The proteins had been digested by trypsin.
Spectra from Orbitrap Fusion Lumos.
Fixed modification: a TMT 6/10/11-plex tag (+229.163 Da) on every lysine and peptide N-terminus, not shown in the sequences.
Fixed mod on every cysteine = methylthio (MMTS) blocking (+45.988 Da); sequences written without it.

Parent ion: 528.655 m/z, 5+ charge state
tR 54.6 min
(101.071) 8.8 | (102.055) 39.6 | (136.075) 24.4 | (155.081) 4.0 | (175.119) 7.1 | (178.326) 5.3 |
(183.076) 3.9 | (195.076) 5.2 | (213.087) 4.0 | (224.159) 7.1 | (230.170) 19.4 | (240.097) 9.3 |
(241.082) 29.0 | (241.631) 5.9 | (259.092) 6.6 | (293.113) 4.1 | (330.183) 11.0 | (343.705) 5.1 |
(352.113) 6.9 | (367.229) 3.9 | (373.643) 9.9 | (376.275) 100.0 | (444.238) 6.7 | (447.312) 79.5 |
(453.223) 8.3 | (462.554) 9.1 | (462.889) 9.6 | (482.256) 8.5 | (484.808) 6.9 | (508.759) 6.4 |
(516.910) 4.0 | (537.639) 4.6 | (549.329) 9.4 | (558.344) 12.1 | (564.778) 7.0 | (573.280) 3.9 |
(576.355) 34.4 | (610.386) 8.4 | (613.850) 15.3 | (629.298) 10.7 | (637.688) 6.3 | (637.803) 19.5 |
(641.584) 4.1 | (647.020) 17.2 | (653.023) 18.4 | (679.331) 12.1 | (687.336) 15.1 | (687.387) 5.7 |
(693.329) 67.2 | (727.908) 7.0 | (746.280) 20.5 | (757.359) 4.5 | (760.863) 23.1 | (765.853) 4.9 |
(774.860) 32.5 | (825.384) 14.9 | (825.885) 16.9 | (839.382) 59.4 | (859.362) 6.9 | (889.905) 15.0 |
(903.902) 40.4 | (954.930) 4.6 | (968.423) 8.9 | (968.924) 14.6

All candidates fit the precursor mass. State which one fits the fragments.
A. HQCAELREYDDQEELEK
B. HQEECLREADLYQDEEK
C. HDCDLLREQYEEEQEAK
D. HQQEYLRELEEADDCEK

C

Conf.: confident
Peak assignments: 101.071 -> imm. Q | 102.055 -> imm. E | 136.075 -> imm. Y | 224.159 -> y2++ | 230.170 -> cleaved tag | 241.082 -> int(EE-H2O) | 241.631 -> b2++ | 259.092 -> int(EE) | 293.113 -> int(YE) | 343.705 -> y4-H2O++ | 367.229 -> b1 | 373.643 -> b4++ | 376.275 -> y1 | 447.312 -> y2 | 462.554 -> b9+++ | 462.889 -> b9+++ iso1 | 482.256 -> b2 | 516.910 -> b10+++ | 558.344 -> y3-H2O | 564.778 -> b7++ | 576.355 -> y3 | 629.298 -> b8++ | 687.387 -> y4-NH3 | 693.329 -> b9++ | 746.280 -> b4 | 765.853 -> b10-H2O++ | 774.860 -> b10++ | 839.382 -> b11++ | 859.362 -> b5 | 903.902 -> b12++ | 968.423 -> b13++ | 968.924 -> b13++ iso1